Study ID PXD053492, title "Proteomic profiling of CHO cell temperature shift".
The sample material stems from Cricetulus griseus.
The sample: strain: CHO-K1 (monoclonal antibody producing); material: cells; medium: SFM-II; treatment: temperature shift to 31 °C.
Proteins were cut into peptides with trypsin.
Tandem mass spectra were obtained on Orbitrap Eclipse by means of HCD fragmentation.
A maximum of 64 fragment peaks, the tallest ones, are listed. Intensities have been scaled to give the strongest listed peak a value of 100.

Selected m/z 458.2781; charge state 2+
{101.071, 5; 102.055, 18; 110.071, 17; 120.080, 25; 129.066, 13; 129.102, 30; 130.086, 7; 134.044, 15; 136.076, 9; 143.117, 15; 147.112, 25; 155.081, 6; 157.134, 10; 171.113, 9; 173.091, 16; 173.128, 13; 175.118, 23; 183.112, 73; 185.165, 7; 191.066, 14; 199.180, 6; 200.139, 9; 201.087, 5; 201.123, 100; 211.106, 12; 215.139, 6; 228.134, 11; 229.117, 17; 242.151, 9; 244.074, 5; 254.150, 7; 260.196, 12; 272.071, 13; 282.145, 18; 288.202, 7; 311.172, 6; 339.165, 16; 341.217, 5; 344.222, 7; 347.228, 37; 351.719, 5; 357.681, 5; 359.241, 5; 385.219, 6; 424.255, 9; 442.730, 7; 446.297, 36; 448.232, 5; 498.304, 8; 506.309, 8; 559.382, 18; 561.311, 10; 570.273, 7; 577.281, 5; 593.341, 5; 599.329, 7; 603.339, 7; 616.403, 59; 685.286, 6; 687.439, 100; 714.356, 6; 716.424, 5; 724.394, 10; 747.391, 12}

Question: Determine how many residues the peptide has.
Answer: A total of 9 residues.

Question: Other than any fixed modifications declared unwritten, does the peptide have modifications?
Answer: Nope.

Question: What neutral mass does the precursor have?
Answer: 914.542 Da, which is the difference m/z − 1.00728 multiplied by 2.

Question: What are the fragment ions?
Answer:
- y(1) +K, 147.112
- y(2) +L, 260.196
- y(3) +S, 347.228
- y(4) +V, 446.297
- y(5) +L, 559.382
- y(6) +G, 616.403
- y(7) +A, 687.439
- y(7)^2, 344.222
- b(2) +EV, 229.117
- y(1)-18, 129.102
- y(1)-17, 130.086
- y(4)-17^2, 215.139
- b(2)-18, 211.106
- b(3)-18, 282.145
- b(4)-18, 339.165
- a(1), 102.055
- a(2), 201.123
- int AG-28, 101.071
- int AG, 129.066
- int VA-28, 143.117
- int VA, 171.113
- int VAG, 228.134
- int AGL, 242.151
- int VAGL, 341.217

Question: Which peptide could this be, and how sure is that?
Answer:
* EVAGLVSLK (very high, 99%)
Further peaks fit a co-eluting peptide: KYDYDPSFAIR (3+), giving y(1) 175.118, y(2) 288.202, y(3) 359.241, y(4) 506.309, y(5) 593.341, b(5) 685.286